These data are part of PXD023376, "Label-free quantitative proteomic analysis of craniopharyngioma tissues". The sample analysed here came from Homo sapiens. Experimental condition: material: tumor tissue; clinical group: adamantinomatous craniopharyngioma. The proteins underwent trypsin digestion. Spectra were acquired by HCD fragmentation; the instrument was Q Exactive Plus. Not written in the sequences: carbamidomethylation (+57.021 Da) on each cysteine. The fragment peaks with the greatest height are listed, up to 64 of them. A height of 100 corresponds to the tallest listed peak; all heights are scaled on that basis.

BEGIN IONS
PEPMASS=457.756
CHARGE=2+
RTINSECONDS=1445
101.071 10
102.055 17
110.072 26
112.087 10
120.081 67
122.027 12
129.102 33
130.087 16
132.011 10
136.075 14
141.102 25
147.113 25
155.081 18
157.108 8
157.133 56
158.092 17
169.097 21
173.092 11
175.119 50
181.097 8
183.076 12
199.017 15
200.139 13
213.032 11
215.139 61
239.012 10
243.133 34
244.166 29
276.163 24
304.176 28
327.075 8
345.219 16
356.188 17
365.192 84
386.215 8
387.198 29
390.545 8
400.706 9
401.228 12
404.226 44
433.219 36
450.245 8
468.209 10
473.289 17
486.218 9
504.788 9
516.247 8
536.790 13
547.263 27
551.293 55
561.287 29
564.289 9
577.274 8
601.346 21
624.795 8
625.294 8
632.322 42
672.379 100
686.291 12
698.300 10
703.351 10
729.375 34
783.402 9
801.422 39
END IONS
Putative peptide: LEAQQGLR [almost certain, 99%]
Modified residues: none | Molecular formula: C38H67N13O13 | Intensity explained: 28% | Bonds covered: 6 of 7 | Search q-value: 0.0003 | Organism: Homo sapiens | Precursor neutral mass: 913.497 Da | Order not fixed by the main ion series: G6-L7
Labelled peaks:
m/z 175.119: y1
m/z 345.219: y3
m/z 473.289: y4
m/z 601.346: y5
m/z 672.379: y6
m/z 801.422: y7
m/z 243.133: b2
m/z 157.108: y1-H2O
m/z 158.092: y1-NH3
m/z 783.402: y7-H2O
m/z 215.139: a2
m/z 101.071: imm. Q
m/z 102.055: imm. E
m/z 112.087: imm. R-NH3